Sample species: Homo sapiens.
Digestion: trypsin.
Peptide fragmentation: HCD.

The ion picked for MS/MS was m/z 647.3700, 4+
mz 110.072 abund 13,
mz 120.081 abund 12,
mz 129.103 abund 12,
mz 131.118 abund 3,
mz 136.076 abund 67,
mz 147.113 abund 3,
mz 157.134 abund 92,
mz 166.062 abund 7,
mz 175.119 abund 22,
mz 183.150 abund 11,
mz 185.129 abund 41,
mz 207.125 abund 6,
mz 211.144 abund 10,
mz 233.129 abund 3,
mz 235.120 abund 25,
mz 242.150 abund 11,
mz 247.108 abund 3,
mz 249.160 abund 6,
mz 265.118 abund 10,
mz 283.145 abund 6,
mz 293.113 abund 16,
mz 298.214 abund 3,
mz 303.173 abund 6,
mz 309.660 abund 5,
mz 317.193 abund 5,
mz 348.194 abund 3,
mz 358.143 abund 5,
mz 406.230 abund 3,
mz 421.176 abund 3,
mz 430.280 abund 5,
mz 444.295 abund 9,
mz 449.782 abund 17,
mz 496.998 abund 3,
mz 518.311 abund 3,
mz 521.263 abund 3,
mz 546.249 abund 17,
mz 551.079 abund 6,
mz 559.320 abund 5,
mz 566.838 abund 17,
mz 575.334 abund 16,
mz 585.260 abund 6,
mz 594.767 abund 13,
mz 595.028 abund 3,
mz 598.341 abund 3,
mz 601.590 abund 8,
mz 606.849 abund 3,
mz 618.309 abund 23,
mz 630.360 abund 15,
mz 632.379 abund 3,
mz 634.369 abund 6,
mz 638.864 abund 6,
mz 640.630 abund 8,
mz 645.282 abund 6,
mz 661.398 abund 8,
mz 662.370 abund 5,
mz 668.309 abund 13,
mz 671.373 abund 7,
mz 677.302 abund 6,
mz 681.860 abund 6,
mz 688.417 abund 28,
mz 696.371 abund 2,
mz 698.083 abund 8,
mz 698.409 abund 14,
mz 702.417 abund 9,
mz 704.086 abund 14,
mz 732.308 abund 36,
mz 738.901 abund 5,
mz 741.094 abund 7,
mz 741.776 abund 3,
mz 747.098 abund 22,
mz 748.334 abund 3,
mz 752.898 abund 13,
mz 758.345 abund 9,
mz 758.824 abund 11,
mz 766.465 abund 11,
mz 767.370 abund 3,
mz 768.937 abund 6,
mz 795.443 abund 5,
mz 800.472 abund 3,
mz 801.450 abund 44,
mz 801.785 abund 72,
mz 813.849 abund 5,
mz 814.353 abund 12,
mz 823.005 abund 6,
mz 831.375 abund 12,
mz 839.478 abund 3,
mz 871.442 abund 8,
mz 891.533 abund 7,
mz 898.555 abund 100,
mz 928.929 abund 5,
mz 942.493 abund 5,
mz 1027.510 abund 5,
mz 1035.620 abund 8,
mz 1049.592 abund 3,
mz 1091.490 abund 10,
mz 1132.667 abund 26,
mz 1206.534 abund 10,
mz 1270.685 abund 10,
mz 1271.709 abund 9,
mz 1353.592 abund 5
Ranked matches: {"ALYEQSLHIKSAIPHPLIMGVIR": "very strong, 99%"}
PTMs: none | Elemental formula: C119H196N32O30S | Error: -0.3 ppm | Protein's organism: Homo sapiens | Neutral mass: 2585.451 Da
Ions assigned: 110.07 imm H; 136.08 imm Y; 157.13 a2; 175.12 y1; 183.15 internal IP-CO; 185.13 b2; 207.13 internal PH-CO; 211.14 internal IP; 235.12 internal PH; 265.12 internal YE-CO; 293.11 internal YE; 348.19 b3; 421.18 internal YEQ; 444.30 y4; 449.78 y8²⁺; 518.31 y9²⁺; 566.84 y10²⁺; 575.33 y5; 661.40 y18³⁺; 688.42 y6; 702.42 y13²⁺; 704.09 y19³⁺; 747.10 y20³⁺; 766.47 y14²⁺; 801.45 y21³⁺; 801.79 y21³⁺ iso1; 823.01 y15²⁺; 891.53 y16²⁺; 898.56 y8; 1035.62 y9; 1132.67 y10; 1270.69 b11